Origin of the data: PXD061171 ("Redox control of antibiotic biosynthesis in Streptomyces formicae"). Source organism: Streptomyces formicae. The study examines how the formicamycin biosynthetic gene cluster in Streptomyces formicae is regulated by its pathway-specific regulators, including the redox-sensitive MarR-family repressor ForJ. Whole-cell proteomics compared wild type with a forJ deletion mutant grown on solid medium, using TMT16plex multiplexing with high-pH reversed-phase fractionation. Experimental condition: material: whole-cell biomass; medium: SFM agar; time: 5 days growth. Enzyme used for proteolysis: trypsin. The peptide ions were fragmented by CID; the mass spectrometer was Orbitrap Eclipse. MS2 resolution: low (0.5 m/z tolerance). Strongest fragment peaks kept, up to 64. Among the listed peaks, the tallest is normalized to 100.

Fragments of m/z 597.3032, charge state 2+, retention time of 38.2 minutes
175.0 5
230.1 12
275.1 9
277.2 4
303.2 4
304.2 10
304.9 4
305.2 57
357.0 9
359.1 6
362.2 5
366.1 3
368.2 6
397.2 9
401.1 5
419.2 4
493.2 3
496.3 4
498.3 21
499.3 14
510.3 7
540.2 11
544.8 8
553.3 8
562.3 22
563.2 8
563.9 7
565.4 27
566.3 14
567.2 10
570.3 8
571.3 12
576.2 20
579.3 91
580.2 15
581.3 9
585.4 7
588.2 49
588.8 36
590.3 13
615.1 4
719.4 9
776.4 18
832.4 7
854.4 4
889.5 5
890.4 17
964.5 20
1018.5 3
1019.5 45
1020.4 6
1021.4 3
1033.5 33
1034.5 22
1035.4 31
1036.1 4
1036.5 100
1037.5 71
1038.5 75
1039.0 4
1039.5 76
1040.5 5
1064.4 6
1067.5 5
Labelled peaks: y1 +R = 175.0; y2 +E = 304.2; y7 = 832.4; b1 +[TMTpro]-G = 362.2; b2 +G = 419.2; b4 +GN = 590.3; b5 +W = 776.4; b6 +N = 890.4; b7 +E = 1019.5; a4 = 562.3; precursor-18^2 = 588.2; b7 M+1 = 1020.4
Best match: [TMTpro]-GGGNWNER (0.90)
Modifications: a TMTpro tag on the N-terminus
Elemental formula: C44[13C]7H77N15[15N]2O16
Theoretical neutral mass: 1192.5910 Da
Share of listed intensity explained: 18%
Backbone bonds with an ion: 6 of 7
From protein: Isomerase (KY5_7846c, A0A291QMZ6)
Position in protein: 410-417
Observed mass: 1192.592 Da
Residues whose order the peaks leave open: G3-N4